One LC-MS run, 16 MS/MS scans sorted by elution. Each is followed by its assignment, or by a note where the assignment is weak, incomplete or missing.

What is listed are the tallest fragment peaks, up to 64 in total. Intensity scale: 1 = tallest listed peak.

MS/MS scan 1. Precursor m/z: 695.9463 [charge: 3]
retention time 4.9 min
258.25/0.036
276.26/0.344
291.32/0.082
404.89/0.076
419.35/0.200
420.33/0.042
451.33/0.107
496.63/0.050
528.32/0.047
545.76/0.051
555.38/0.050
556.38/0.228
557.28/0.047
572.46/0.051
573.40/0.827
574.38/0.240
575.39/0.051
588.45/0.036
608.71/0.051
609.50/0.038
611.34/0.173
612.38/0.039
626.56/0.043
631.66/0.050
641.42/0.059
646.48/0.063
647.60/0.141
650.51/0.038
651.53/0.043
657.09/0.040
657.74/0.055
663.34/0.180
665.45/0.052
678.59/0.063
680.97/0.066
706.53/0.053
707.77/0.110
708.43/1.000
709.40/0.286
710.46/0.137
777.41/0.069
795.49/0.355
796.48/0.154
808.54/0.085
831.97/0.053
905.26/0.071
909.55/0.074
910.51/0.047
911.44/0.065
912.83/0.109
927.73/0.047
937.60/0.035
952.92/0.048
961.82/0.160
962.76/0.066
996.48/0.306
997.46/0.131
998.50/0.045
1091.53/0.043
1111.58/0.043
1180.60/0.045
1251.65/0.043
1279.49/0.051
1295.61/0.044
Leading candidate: [iTRAQ4plex]-HHHHDS[Phospho]DSNSPC[Carbamidomethyl]C[Carbamidomethyl]K[iTRAQ4plex]
Assignment confidence: 0.95
Peak identities: [(291.32, "y1"), (404.89, "b5++"), (419.35, "b2"), (420.33, "b2 M+1"), (451.33, "y2"), (528.32, "a3"), (545.76, "b7++"), (556.38, "b3 or y8++"), (611.34, "y3"), (612.38, "y3 M+1"), (646.48, "b9++"), (663.34, "parent-H3PO4+++"), (665.45, "a4"), (708.43, "y4"), (709.40, "y4 M+1"), (777.41, "y5-H2O"), (795.49, "y5"), (796.48, "y5 M+1"), (808.54, "b5"), (909.55, "y6"), (910.51, "y6 M+1"), (996.48, "y7"), (997.46, "y7 M+1"), (1111.58, "y8"), (1180.60, "y9-H3PO4"), (1295.61, "y10-H3PO4")]

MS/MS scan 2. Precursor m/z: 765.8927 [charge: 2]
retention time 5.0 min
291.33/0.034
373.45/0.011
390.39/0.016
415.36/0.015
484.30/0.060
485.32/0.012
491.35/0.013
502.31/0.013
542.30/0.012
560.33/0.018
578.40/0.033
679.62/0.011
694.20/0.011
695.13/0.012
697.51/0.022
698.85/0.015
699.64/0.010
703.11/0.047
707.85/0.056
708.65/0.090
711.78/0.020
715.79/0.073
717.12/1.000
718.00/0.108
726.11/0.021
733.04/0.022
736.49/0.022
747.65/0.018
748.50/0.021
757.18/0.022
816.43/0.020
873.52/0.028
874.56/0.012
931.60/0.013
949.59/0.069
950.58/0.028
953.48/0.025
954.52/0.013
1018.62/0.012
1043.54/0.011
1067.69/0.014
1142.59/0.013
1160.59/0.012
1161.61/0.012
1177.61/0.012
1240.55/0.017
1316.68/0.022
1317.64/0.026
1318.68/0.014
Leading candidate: [iTRAQ4plex]-NRS[Phospho]PHHSTVK[iTRAQ4plex]
Assignment confidence: 0.95
Peak identities: [(291.33, "y1"), (390.39, "y2"), (484.30, "b3-H3PO4"), (485.32, "b3-H3PO4 M+1"), (491.35, "y3"), (578.40, "y4"), (697.51, "y5-H2O"), (717.12, "parent-H3PO4++"), (757.18, "parent-H2O++"), (816.43, "b5"), (949.59, "y7"), (950.58, "y7 M+1"), (953.48, "b6"), (954.52, "b6 M+1"), (1018.62, "y8-H3PO4"), (1043.54, "b8-H3PO4"), (1142.59, "b9-H3PO4")]

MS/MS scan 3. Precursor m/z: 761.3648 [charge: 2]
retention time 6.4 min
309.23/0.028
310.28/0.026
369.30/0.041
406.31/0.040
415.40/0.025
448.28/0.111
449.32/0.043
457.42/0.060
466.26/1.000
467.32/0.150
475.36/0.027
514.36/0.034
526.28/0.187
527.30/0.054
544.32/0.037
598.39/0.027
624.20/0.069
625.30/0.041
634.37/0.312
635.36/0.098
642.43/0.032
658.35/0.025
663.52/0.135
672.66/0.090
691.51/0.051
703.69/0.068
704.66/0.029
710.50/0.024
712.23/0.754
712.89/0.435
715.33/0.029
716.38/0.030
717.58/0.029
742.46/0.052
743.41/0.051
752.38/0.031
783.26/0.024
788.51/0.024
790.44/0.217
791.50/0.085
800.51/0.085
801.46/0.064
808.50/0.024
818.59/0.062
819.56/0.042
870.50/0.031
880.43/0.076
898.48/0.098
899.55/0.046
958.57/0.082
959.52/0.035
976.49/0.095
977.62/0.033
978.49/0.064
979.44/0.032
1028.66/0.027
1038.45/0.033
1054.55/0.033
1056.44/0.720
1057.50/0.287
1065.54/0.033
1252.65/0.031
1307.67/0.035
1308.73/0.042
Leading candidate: [iTRAQ4plex]-RRS[Phospho]PS[Phospho]PAPPPR
Assignment confidence: 0.98
Peak identities: [(369.30, "y3"), (448.28, "y4-H2O"), (457.42, "b2"), (466.26, "y4"), (467.32, "y4 M+1"), (526.28, "b3-H3PO4"), (527.30, "b3-H3PO4 M+1"), (624.20, "b3"), (634.37, "y6"), (635.36, "y6 M+1"), (712.23, "parent-H3PO4++"), (752.38, "parent-H2O++"), (790.44, "b5-H3PO4"), (791.50, "b5-H3PO4 M+1"), (800.51, "y8-H3PO4"), (870.50, "b5-H2O"), (880.43, "y8-H2O"), (898.48, "y8"), (899.55, "y8 M+1"), (958.57, "b7-H3PO4"), (959.52, "b7-H3PO4 M+1"), (1038.45, "b7-H2O"), (1056.44, "b7"), (1057.50, "b7 M+1"), (1065.54, "y9")]

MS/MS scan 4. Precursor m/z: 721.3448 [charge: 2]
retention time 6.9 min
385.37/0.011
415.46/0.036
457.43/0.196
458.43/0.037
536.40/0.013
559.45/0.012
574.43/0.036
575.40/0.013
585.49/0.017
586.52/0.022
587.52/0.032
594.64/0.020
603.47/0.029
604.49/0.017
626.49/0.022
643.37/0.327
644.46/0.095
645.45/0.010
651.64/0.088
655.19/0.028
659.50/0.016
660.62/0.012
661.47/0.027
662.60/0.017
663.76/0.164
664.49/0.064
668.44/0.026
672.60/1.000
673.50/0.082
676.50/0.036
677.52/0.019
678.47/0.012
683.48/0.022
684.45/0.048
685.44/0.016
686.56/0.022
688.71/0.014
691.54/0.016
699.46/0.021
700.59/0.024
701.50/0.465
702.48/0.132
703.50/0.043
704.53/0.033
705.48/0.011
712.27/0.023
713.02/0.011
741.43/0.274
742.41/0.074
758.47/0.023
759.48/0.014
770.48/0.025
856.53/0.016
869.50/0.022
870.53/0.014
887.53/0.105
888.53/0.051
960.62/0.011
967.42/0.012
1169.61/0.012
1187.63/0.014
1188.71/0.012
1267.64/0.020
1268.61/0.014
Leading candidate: [iTRAQ4plex]-RREDS[Phospho]YHVR
Assignment confidence: 0.95
Peak identities: [(457.43, "b2"), (458.43, "b2 M+1"), (574.43, "y4"), (575.40, "y4 M+1"), (586.52, "b3"), (643.37, "y5-H3PO4"), (644.46, "y5-H3PO4 M+1"), (672.60, "parent-H3PO4++"), (683.48, "b4-H2O"), (684.45, "b4-NH3"), (685.44, "b4-NH3 M+1"), (701.50, "b4"), (702.48, "b4 M+1"), (741.43, "y5"), (742.41, "y5 M+1"), (758.47, "y6-H3PO4"), (759.48, "y6-H3PO4 M+1"), (770.48, "b5-H3PO4"), (887.53, "y7-H3PO4"), (888.53, "y7-H3PO4 M+1"), (1169.61, "b8-H3PO4")]

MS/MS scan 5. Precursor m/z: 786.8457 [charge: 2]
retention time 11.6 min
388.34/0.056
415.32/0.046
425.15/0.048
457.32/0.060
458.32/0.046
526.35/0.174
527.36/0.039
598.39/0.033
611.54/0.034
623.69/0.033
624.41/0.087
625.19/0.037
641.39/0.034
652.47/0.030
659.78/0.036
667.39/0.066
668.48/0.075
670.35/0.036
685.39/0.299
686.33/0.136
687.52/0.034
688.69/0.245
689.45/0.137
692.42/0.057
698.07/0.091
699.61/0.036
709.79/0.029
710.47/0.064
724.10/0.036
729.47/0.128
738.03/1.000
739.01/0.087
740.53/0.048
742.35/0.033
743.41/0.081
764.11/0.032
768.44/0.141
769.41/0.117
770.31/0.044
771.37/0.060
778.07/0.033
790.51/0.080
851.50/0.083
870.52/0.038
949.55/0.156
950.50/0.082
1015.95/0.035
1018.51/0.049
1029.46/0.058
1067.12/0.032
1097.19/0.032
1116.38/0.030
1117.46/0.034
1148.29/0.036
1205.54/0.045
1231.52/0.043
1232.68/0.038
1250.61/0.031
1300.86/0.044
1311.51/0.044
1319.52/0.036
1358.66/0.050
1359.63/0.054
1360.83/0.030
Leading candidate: [iTRAQ4plex]-RRS[Phospho]PS[Phospho]PYYSR
Assignment confidence: 0.95
Peak identities: [(425.15, "y3"), (457.32, "b2"), (526.35, "b3-H3PO4"), (527.36, "b3-H3PO4 M+1"), (624.41, "b3"), (667.39, "y5-H2O"), (685.39, "y5"), (686.33, "y5 M+1"), (738.03, "parent-H3PO4++"), (790.51, "b5-H3PO4"), (851.50, "y7-H3PO4"), (870.52, "b5-H2O"), (949.55, "y7"), (950.50, "y7 M+1"), (1018.51, "y8-H3PO4"), (1116.38, "y8"), (1311.51, "b8")]

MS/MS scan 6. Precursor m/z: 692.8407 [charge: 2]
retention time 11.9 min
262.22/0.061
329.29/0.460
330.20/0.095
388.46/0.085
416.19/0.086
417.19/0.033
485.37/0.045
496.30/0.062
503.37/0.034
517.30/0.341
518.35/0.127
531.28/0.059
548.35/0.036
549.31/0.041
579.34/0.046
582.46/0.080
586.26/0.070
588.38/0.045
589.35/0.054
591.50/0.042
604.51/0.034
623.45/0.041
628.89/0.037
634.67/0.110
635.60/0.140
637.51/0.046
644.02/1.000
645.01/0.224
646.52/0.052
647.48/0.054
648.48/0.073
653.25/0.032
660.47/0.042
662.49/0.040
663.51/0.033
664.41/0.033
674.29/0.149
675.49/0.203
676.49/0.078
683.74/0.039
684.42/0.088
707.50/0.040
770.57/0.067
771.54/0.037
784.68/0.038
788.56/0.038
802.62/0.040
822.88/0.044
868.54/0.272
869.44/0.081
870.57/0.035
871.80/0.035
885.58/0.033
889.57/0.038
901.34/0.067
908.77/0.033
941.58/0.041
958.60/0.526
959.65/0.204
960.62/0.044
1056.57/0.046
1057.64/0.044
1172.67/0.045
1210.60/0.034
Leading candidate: [iTRAQ4plex]-RTDALTSS[Phospho]PGR
Assignment confidence: 0.95
Peak identities: [(329.29, "y3"), (485.37, "y5-H3PO4"), (496.30, "y4"), (517.30, "b3"), (518.35, "b3 M+1"), (586.26, "y6-H3PO4"), (588.38, "b4"), (644.02, "parent-H3PO4++"), (770.57, "y8-H3PO4"), (771.54, "y8-H3PO4 M+1"), (784.68, "b6-H2O"), (802.62, "b6"), (868.54, "y8"), (869.44, "y8 M+1"), (885.58, "y9-H3PO4"), (889.57, "b7"), (958.60, "b8-H3PO4"), (959.65, "b8-H3PO4 M+1"), (1056.57, "b8"), (1210.60, "b10")]

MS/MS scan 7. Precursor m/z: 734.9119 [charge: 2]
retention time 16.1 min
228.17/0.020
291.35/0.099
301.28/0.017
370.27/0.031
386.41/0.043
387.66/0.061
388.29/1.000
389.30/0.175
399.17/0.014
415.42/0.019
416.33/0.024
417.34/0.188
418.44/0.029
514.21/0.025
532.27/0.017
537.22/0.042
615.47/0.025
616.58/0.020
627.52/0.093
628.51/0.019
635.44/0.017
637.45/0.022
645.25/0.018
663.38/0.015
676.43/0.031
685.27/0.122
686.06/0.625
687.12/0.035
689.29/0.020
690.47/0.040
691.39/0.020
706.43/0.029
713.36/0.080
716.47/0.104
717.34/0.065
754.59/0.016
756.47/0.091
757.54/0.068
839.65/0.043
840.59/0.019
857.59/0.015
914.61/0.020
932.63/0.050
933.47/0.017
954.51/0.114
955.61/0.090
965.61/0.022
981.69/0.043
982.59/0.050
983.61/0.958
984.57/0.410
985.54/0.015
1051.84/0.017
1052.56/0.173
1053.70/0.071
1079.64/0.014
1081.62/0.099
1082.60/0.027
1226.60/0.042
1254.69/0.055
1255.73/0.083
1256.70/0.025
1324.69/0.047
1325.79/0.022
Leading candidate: [iTRAQ4plex]-K[iTRAQ4plex]PIETGS[Phospho]PK[iTRAQ4plex]
Assignment confidence: 0.98
Peak identities: [(291.35, "y1"), (370.27, "y2-H2O"), (388.29, "y2"), (417.34, "b1"), (418.44, "b1 M+1"), (537.22, "y3-H2O"), (615.47, "y5-H3PO4"), (627.52, "b3"), (628.51, "b3 M+1"), (686.06, "parent-H3PO4++"), (713.36, "y5"), (756.47, "b4"), (839.65, "b5-H2O"), (914.61, "b6"), (954.51, "y8-H3PO4"), (983.61, "b7-H3PO4"), (984.57, "b7-H3PO4 M+1"), (1052.56, "y8"), (1053.70, "y8 M+1"), (1081.62, "b7"), (1082.60, "b7 M+1")]

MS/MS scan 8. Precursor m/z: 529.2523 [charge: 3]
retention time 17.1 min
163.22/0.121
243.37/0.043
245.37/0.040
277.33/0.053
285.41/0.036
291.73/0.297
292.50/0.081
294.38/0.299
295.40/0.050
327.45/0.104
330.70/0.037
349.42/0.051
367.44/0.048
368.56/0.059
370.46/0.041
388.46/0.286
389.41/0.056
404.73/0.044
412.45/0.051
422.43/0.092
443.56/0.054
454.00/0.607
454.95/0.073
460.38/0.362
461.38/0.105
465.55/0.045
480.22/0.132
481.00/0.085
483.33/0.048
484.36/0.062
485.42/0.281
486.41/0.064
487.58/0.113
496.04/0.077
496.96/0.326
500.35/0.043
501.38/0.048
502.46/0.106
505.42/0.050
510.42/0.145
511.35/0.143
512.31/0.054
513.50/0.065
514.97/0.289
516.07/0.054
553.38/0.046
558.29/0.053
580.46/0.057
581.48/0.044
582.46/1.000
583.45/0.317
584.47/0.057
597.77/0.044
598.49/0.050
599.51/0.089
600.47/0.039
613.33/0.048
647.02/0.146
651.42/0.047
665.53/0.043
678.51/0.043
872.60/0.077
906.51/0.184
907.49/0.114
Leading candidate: [iTRAQ4plex]-GYGGSVDS[Phospho]GPPPK[iTRAQ4plex]
Assignment confidence: 0.75
Alternatives: [iTRAQ4plex]-GYGGS[Phospho]VDSGPPPK[iTRAQ4plex] 0.15
The peaks do not settle the modification site.
Peak identities (top candidate): [(388.46, "y2"), (389.41, "y2 M+1"), (412.45, "y7-H3PO4++"), (422.43, "b3"), (454.00, "b9-H3PO4++"), (485.42, "y3"), (486.41, "y3 M+1"), (496.96, "parent-H3PO4+++"), (505.42, "y9-H3PO4++"), (582.46, "y4"), (583.45, "y4 M+1"), (599.51, "b12-H3PO4++"), (665.53, "b6"), (906.51, "b9-H3PO4"), (907.49, "b9-H3PO4 M+1")]

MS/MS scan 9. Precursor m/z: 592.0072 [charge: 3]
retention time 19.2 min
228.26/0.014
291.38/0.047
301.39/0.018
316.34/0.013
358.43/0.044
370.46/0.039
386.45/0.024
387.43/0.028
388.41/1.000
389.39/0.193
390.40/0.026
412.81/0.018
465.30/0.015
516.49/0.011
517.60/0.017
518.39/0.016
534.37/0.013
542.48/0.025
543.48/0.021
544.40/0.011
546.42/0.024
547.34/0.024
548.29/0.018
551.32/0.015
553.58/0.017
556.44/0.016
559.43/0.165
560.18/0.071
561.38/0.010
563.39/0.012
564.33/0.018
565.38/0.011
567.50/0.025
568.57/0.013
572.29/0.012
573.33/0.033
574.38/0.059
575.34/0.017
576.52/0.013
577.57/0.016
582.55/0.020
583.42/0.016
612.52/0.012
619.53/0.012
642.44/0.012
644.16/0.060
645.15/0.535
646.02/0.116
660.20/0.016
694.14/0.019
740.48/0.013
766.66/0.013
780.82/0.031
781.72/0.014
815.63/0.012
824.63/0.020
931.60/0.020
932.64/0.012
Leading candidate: [iTRAQ4plex]-GRPPK[iTRAQ4plex]PLGGGT[Phospho]PK[iTRAQ4plex]
Assignment confidence: 0.95
Peak identities: [(291.38, "y1"), (358.43, "b2"), (370.46, "y2-H2O"), (388.41, "y2"), (389.39, "y2 M+1"), (546.42, "b8++"), (559.43, "parent-H3PO4+++"), (645.15, "b11-H3PO4++"), (824.63, "b5")]

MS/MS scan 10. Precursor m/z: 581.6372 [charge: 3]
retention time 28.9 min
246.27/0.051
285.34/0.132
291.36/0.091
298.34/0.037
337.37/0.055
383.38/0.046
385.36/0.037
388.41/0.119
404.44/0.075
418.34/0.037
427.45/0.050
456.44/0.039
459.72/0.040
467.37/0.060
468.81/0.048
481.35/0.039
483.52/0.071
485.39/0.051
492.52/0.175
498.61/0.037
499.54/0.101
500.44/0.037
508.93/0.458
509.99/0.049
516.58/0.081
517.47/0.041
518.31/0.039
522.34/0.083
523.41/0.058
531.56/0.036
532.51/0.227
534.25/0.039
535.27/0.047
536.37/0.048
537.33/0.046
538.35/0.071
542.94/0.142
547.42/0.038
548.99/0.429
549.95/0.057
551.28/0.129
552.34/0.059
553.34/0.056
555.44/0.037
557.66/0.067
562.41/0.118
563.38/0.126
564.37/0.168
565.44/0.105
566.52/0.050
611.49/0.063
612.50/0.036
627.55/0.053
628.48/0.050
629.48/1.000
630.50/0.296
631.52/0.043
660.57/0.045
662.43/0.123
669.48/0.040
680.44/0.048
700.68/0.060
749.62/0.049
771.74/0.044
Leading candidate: [iTRAQ4plex]-TPRT[Phospho]PRT[Phospho]PQLK[iTRAQ4plex]
Assignment confidence: 0.80
Alternatives: [iTRAQ4plex]-T[Phospho]PRTPRT[Phospho]PQLK[iTRAQ4plex] 0.20
The peaks do not settle the modification site.
Peak identities (top candidate): [(246.27, "b1"), (291.36, "y1"), (404.44, "y2"), (418.34, "b6-H3PO4++"), (499.54, "b3"), (500.44, "b3 M+1"), (508.93, "b7-H3PO4++"), (532.51, "y3"), (629.48, "y4"), (630.50, "y4 M+1"), (662.43, "b4-H2O"), (680.44, "b4")]

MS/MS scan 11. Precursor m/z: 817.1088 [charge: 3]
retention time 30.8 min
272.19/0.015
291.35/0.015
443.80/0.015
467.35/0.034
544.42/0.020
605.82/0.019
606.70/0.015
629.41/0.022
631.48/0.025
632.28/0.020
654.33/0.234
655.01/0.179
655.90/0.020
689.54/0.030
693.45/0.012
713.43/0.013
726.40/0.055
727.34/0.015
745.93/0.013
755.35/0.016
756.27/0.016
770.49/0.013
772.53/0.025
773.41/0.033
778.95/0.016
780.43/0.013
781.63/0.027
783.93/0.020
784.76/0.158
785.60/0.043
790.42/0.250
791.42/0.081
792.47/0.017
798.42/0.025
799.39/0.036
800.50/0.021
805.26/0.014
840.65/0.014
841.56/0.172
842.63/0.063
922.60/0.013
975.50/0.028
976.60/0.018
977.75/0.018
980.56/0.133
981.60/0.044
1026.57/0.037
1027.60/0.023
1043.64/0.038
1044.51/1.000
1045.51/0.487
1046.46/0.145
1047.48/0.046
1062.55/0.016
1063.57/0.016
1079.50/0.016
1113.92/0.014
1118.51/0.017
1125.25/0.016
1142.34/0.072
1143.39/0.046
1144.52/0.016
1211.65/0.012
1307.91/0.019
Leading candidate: [iTRAQ4plex]-RVGM[Oxidation]ADANS[Phospho]PPK[iTRAQ4plex]PLSK[iTRAQ4plex]PR
Assignment confidence: 0.99
Peak identities: [(544.42, "y3"), (631.48, "y4"), (654.33, "y9++"), (772.53, "b6-H2O"), (773.41, "b6-NH3"), (781.63, "y12-H3PO4++"), (784.76, "parent-H3PO4+++"), (790.42, "b6"), (791.42, "b6 M+1"), (841.56, "y6"), (842.63, "y6 M+1"), (975.50, "b8"), (976.60, "b8 M+1"), (1044.51, "b9-H3PO4"), (1045.51, "b9-H3PO4 M+1"), (1142.34, "b9"), (1143.39, "b9 M+1")]

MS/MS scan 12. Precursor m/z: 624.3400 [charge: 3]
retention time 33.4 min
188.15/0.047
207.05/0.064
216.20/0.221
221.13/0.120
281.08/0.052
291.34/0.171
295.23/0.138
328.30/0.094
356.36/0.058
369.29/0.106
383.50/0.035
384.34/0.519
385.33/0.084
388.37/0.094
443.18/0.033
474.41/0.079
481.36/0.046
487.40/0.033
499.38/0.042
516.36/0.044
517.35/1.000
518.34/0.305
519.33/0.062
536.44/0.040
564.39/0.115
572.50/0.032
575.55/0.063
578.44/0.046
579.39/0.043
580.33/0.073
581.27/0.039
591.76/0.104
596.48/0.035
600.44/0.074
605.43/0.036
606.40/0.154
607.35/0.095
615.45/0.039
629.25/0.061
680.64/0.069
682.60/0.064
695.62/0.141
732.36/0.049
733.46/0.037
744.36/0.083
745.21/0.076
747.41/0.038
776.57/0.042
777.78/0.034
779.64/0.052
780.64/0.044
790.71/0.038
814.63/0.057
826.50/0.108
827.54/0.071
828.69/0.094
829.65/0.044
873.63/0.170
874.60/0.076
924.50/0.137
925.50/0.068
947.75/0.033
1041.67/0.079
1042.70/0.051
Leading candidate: [iTRAQ4plex]-APAPPPK[iTRAQ4plex]PET[Phospho]PEK[iTRAQ4plex]
Assignment confidence: 0.99
Peak identities: [(188.15, "a1"), (216.20, "b1"), (291.34, "y1"), (295.23, "b2-H2O"), (356.36, "a3"), (384.34, "b3"), (385.33, "b3 M+1"), (474.41, "b7++"), (481.36, "b4"), (499.38, "y3-H2O"), (517.35, "y3"), (518.34, "y3 M+1"), (578.44, "b5"), (591.76, "parent-H3PO4+++"), (600.44, "y4-H3PO4"), (695.62, "y10-H3PO4++"), (744.36, "y10++"), (779.64, "y12-H3PO4++"), (826.50, "y6-H3PO4"), (828.69, "y12++"), (924.50, "y6"), (925.50, "y6 M+1"), (947.75, "b7")]

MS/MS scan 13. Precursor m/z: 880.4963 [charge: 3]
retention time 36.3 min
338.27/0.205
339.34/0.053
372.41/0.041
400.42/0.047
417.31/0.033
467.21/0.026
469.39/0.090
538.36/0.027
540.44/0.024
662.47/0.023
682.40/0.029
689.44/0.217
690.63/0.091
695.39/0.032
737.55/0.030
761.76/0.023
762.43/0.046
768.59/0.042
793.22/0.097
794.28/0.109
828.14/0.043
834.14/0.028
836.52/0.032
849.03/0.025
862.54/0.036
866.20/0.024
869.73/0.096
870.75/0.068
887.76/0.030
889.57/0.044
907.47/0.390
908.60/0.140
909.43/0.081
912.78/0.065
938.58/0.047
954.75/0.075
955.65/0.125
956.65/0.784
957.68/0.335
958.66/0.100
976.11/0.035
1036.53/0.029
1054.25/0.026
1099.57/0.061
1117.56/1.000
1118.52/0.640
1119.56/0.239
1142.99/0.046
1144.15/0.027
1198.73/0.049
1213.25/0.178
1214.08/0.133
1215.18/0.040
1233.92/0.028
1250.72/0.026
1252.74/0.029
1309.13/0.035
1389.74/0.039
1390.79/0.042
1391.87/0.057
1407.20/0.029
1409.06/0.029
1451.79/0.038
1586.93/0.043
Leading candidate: [iTRAQ4plex]-K[iTRAQ4plex]K[iTRAQ4plex]PTS[Phospho]PVK[iTRAQ4plex]PIPQNTEYR
Assignment confidence: 0.95
Peak identities: [(338.27, "y2"), (417.31, "b1"), (467.21, "y3"), (682.40, "y5"), (689.44, "b2"), (690.63, "b2 M+1"), (695.39, "y10++"), (761.76, "b9-H3PO4++"), (768.59, "b3-H2O"), (793.22, "y12++ or y6-NH3"), (828.14, "y13-H3PO4++"), (869.73, "b4-H2O"), (870.75, "b4-H2O M+1"), (887.76, "b4"), (907.47, "y7"), (908.60, "y7 M+1"), (956.65, "b5-H3PO4"), (957.68, "b5-H3PO4 M+1"), (976.11, "y15++"), (1099.57, "y9-H2O"), (1117.56, "y9"), (1118.52, "y9 M+1"), (1250.72, "b7"), (1389.74, "y10"), (1390.79, "y10 M+1")]

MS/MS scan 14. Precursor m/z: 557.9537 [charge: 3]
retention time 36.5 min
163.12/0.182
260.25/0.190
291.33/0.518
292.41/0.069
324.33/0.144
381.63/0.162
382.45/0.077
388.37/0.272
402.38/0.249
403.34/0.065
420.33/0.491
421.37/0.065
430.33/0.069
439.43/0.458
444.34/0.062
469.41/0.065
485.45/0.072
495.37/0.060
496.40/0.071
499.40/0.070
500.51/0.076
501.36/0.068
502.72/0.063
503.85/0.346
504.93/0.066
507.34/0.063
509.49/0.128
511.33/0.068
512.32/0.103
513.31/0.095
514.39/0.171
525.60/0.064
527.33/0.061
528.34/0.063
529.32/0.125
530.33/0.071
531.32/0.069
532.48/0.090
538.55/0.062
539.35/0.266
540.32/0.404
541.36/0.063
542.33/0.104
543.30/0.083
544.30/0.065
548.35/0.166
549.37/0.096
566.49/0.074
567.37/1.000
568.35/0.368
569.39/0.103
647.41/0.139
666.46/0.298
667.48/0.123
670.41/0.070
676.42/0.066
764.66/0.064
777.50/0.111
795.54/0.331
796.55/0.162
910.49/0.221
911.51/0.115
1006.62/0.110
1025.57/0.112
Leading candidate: [iTRAQ4plex]-DK[iTRAQ4plex]DDDEVFEK[iTRAQ4plex]
Assignment confidence: 0.99
Peak identities: [(260.25, "b1"), (291.33, "y1"), (324.33, "b3++"), (402.38, "y2-H2O"), (420.33, "y2"), (421.37, "y2 M+1"), (430.33, "b5-H2O++"), (439.43, "b5++"), (503.85, "b6++"), (514.39, "b2-H2O"), (532.48, "b2"), (567.37, "y3"), (568.35, "y3 M+1"), (647.41, "b3"), (666.46, "y4"), (667.48, "y4 M+1"), (777.50, "y5-H2O"), (795.54, "y5"), (796.55, "y5 M+1"), (910.49, "y6"), (911.51, "y6 M+1"), (1006.62, "b6"), (1025.57, "y7")]

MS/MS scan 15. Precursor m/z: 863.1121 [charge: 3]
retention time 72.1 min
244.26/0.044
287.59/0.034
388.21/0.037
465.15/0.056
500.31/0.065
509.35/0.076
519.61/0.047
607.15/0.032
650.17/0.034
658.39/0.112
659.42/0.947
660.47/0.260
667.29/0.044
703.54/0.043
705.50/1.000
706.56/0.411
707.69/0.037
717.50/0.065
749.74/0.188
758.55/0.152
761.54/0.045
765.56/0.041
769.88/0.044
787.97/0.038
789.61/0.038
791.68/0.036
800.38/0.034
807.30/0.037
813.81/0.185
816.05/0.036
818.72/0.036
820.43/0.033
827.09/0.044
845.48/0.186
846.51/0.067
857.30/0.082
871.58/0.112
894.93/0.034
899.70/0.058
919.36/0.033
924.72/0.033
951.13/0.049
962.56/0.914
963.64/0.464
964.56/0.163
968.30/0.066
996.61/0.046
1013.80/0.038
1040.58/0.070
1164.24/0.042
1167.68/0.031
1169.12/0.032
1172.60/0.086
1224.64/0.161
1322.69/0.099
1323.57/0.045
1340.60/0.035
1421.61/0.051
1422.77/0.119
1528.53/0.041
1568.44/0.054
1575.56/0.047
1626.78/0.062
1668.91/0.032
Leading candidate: [iTRAQ4plex]-VPPAPVPC[Carbamidomethyl]PPPS[Phospho]PGPSAVPSSPK[iTRAQ4plex]
Assignment confidence: 0.85
Alternatives: [iTRAQ4plex]-VPPAPVPC[Carbamidomethyl]PPPSPGPS[Phospho]AVPSSPK[iTRAQ4plex] 0.10
The peaks do not settle the modification site.
Peak identities (top candidate): [(244.26, "b1"), (388.21, "y2"), (509.35, "b4"), (659.42, "y5"), (660.47, "y5 M+1"), (705.50, "b6"), (706.56, "b6 M+1"), (758.55, "y6"), (813.81, "y15++"), (857.30, "parent-H2O+++"), (962.56, "b8"), (963.64, "b8 M+1"), (996.61, "y9-NH3"), (1167.68, "y11"), (1172.60, "y22++"), (1322.69, "b12-H3PO4"), (1323.57, "b12-H3PO4 M+1")]

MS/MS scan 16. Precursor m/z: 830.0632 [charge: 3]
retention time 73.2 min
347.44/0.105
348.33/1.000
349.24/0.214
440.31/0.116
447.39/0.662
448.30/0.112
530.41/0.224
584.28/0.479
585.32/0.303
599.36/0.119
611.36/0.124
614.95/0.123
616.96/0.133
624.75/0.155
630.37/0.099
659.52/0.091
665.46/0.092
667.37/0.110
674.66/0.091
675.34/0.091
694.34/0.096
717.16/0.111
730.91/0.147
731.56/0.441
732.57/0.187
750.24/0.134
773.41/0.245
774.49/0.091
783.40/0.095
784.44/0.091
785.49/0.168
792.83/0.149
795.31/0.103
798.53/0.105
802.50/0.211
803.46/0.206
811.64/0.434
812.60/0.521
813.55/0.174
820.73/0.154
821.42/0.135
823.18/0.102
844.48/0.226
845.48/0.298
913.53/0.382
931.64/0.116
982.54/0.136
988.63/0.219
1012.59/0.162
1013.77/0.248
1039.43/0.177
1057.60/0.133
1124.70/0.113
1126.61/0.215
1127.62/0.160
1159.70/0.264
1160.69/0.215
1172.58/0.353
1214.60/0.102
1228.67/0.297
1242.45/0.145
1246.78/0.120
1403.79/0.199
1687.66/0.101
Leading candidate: [iTRAQ4plex]-HTFSGVASVESSS[Phospho]GEAFHVGK[iTRAQ4plex]
Assignment confidence: 0.80
Alternatives: [iTRAQ4plex]-HTFSGVASVES[Phospho]SSGEAFHVGK[iTRAQ4plex] 0.10; [iTRAQ4plex]-HTFSGVASVESS[Phospho]SGEAFHVGK[iTRAQ4plex] 0.10
The peaks do not settle the modification site.
Peak identities (top candidate): [(348.33, "y2"), (447.39, "y3"), (448.30, "y3 M+1"), (530.41, "b3"), (584.28, "y4"), (599.36, "b4-H2O"), (614.95, "b11-H2O++"), (624.75, "y17+++"), (665.46, "y11++"), (667.37, "b12++"), (731.56, "y5"), (732.57, "y5 M+1"), (773.41, "b6"), (774.49, "b6 M+1"), (785.49, "y6-NH3"), (802.50, "y6"), (823.18, "y14++"), (844.48, "b7"), (913.53, "b8-H2O"), (931.64, "y7"), (988.63, "y8"), (1012.59, "b9-H2O or b18-H2O++"), (1057.60, "y9-H3PO4"), (1159.70, "b10"), (1160.69, "b10 M+1"), (1228.67, "b11-H2O"), (1246.78, "b11")]

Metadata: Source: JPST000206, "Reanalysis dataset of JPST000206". This sample is of Homo sapiens origin. The sample: strain: HCT116; material: cells; extract: IMAC phosphopeptide enrichment; itraq mix: metastatic clone (116, 117) and non-metastatic parent clone (114, 115). Digestion of the proteins employed trypsin. MS instrument: LTQ Orbitrap Velos. Fragment m/z values are accurate only to about 0.5.